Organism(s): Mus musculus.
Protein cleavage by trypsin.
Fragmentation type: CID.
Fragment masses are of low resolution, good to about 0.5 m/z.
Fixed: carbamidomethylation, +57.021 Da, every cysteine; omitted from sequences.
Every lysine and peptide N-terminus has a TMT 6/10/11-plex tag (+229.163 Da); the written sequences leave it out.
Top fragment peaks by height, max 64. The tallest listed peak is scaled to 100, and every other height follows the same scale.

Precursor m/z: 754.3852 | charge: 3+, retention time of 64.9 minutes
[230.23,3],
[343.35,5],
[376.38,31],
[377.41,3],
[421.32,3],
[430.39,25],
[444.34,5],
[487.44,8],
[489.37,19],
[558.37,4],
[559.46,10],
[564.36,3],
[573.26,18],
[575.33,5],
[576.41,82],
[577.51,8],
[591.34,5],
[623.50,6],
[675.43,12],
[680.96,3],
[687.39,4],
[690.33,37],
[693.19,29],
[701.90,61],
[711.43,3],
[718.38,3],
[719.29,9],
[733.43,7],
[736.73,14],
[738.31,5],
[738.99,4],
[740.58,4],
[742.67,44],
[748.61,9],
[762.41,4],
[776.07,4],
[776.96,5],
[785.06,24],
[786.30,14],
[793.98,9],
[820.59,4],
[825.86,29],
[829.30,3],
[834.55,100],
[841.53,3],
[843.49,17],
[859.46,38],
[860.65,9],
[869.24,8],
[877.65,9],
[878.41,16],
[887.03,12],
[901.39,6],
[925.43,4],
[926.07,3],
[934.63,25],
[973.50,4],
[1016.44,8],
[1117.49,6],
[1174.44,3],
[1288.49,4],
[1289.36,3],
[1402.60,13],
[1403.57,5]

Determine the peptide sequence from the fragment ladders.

Charge 3+ and m/z 754.3852 put the neutral mass of the precursor at 2260.134 Da.

Starting from water plus a proton (19.018), the y series reads from the C-terminus:
y1 376.38: +357.36 = K(+229.16)
y2 489.37: +112.99 = L/I
y3 576.41: +87.04 = S
y4 675.43: +99.02 = V
y5 762.41: +86.98 = S
y6 859.46: +97.05 = P
y7 973.50: +114.04 = N
The whole peptide (MH+) lies 1287.64 above the last y ion, matching an unread stretch

The b series is read from the N-terminus and starts from a proton (1.007):
b? 573.26: +572.25 = an unread stretch
b? 687.39: +114.13 = N
b? 901.39: +214.00 = tentatively D + V, or L/I + T, order unknown
b? 1016.44: +115.05 = D
b? 1117.49: +101.05 = T
b? 1174.44: +56.95 = G
b? 1288.49: +114.05 = N
b? 1402.60: +114.11 = N

That gives <gap 572.25>N<gap 214.00>DTGNNPSVSLK; these steps do not settle the rest. Each L may be isoleucine.

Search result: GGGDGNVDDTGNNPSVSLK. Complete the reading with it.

572.25: [TMT6plex]-GGGDG, 572.276 by calculation
214.00: VD, 214.095 by calculation
The peptide's calculated mass is 2260.134 Da.

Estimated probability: 99%
What each peak is: {"376.38": "y1", "377.41": "y1 isotope", "430.39": "y6(2+)", "487.44": "y7(2+)", "489.37": "y2", "558.37": "y3-18", "559.46": "b10(2+)", "573.26": "b5", "576.41": "y3", "577.51": "y3 isotope", "623.50": "y10(2+)", "675.43": "y4", "680.96": "y11(2+)", "687.39": "b6", "701.90": "b13(2+)", "738.31": "y12(2+)", "748.61": "p-18(3+)", "762.41": "y5", "785.06": "b15-18(2+)", "793.98": "b15(2+)", "834.55": "b16-18(2+)", "841.53": "y6-18", "843.49": "b16(2+)", "859.46": "y6", "860.65": "y6 isotope", "887.03": "b17(2+)", "901.39": "b8", "934.63": "b18-18(2+)", "973.50": "y7", "1016.44": "b9", "1117.49": "b10", "1174.44": "b11", "1288.49": "b12", "1289.36": "b12 isotope", "1402.60": "b13", "1403.57": "b13 isotope"}